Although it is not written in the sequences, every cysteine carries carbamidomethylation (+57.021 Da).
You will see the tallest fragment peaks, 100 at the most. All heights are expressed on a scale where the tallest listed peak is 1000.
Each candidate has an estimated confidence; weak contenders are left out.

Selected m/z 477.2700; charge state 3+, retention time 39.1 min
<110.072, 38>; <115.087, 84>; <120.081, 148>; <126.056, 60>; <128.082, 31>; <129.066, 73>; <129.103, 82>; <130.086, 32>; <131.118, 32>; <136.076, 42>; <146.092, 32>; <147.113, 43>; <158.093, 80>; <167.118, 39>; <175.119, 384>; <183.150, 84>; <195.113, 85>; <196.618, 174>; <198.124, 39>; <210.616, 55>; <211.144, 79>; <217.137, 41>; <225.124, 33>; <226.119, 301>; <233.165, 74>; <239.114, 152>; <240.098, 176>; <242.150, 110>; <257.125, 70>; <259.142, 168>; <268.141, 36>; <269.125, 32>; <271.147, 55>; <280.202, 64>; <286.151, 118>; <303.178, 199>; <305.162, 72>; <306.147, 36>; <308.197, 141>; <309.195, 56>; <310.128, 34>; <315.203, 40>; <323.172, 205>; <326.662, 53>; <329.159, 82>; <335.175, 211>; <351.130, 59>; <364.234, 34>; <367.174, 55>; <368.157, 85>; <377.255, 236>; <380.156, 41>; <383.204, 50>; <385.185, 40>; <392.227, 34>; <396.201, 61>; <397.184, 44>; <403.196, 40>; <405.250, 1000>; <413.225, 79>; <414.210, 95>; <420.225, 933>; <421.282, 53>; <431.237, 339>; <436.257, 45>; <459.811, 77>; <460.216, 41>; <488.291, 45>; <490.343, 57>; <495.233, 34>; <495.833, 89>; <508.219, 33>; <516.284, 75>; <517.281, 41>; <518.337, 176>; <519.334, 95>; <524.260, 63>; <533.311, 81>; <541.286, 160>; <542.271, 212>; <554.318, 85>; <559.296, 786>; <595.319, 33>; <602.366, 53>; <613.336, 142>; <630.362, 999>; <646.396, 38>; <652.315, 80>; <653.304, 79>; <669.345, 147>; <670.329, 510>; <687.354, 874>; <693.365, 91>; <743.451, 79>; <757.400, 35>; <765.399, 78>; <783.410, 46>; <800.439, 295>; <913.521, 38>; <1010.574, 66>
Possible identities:
1. PQPPPLLQQQQR [secure]
Modifications: none
Molecular formula: C63H104N20O18
Precursor error: +3.1 ppm
Bond coverage: 10 of 11
Source protein: CUGBP Elav-like family member 5 (CELF5, Q8N6W0)
Protein positions: 383-394
Peak assignments: y1 175.119 | y2 303.178 | y3 431.237 | y4 559.296 | y5 687.354 | y6 800.439 | y7 913.521 | y8 1010.574 | y9(2+) 554.318 | b2 226.119 | b3 323.172 | b4 420.225 | b5 517.281 | b6 630.362 | b7 743.451 | y1-NH3 158.093 | y2-NH3 286.151 | y3-H2O 413.225 | y3-NH3 414.210 | y4-H2O 541.286 | y4-NH3 542.271 | y5-NH3 670.329 | y6-NH3 783.410 | b3-H2O 305.162 | b3-NH3 306.147 | b4-NH3 403.196 | b6-NH3 613.336 | a2 198.124 | a4 392.227 | a6 602.366 | internal PP-CO 167.118 | internal PL-CO 183.150 | internal PP 195.113 | internal PL 211.144 | internal LQ 242.150 | internal QQ 257.125 | internal PPL 308.197 | internal QQQ 385.185 | internal PPPL 405.250 | internal PPLL 421.282 | internal PPPLL 518.337 | internal PPPLLQ 646.396

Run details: The sample analysed here came from Homo sapiens. Fragmentation was done with HCD.